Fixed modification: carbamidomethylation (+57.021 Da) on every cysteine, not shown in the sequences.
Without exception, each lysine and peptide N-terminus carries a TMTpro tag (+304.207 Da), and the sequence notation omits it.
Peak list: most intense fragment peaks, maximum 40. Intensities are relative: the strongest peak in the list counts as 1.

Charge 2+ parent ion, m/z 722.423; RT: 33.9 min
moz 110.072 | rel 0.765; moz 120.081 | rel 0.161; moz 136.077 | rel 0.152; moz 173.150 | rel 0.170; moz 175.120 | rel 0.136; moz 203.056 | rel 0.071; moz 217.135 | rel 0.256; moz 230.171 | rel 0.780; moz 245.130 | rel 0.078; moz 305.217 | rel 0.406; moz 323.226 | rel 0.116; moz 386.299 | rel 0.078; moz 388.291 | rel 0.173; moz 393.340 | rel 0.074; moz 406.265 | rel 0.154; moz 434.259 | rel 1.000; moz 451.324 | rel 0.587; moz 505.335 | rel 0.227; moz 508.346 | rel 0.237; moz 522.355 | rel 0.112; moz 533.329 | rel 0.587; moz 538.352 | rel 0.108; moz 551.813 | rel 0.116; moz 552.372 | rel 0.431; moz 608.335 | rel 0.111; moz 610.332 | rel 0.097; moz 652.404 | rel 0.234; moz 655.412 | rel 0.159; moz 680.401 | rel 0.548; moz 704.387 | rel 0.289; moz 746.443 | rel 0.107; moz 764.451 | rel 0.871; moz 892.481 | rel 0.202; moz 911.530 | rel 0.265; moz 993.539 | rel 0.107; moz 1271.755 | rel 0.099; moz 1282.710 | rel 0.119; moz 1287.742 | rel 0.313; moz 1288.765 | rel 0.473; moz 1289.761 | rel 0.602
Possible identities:
* EVFPDTK (confident)
Modified residues: only the fixed ones
Molecular formula: C54[13C]14H108N10[15N]4O19
Backbone bonds with an ion: 5 of 6
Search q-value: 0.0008
Taxon: Mus musculus
Order taken from the database: P4-D5
Marked peaks:
moz 110.072 | rel 0.765 | label ?; moz 120.081 | rel 0.161 | label imm F; moz 136.077 | rel 0.152 | label ?; moz 173.150 | rel 0.170 | label ?; moz 175.120 | rel 0.136 | label ?; moz 203.056 | rel 0.071 | label ?; moz 217.135 | rel 0.256 | label int(FP-28); moz 230.171 | rel 0.780 | label ?; moz 245.130 | rel 0.078 | label int(FP); moz 305.217 | rel 0.406 | label tag ion; moz 323.226 | rel 0.116 | label ?; moz 386.299 | rel 0.078 | label ?; moz 388.291 | rel 0.173 | label ?; moz 393.340 | rel 0.074 | label ?; moz 406.265 | rel 0.154 | label a1; moz 434.259 | rel 1.000 | label b1; moz 451.324 | rel 0.587 | label y1; moz 505.335 | rel 0.227 | label a2; moz 508.346 | rel 0.237 | label ?; moz 522.355 | rel 0.112 | label ?; moz 533.329 | rel 0.587 | label b2; moz 538.352 | rel 0.108 | label ?; moz 551.813 | rel 0.116 | label ?; moz 552.372 | rel 0.431 | label y2; moz 608.335 | rel 0.111 | label ?; moz 610.332 | rel 0.097 | label ?; moz 652.404 | rel 0.234 | label a3; moz 655.412 | rel 0.159 | label ?; moz 680.401 | rel 0.548 | label b3; moz 704.387 | rel 0.289 | label ?; moz 746.443 | rel 0.107 | label y4-18; moz 764.451 | rel 0.871 | label y4; moz 892.481 | rel 0.202 | label b5; moz 911.530 | rel 0.265 | label y5; moz 993.539 | rel 0.107 | label b6; moz 1271.755 | rel 0.099 | label ?; moz 1282.710 | rel 0.119 | label ?; moz 1287.742 | rel 0.313 | label ?; moz 1288.765 | rel 0.473 | label ?; moz 1289.761 | rel 0.602 | label ?

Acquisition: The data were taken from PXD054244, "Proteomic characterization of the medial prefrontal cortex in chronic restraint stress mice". The sample material stems from Mus musculus. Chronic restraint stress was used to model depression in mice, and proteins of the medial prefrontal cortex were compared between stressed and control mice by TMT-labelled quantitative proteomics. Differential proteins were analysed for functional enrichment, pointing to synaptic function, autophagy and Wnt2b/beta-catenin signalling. Experimental condition: material: medial prefrontal cortex. Proteolysis: trypsin. Instrument of acquisition: Orbitrap Fusion Lumos.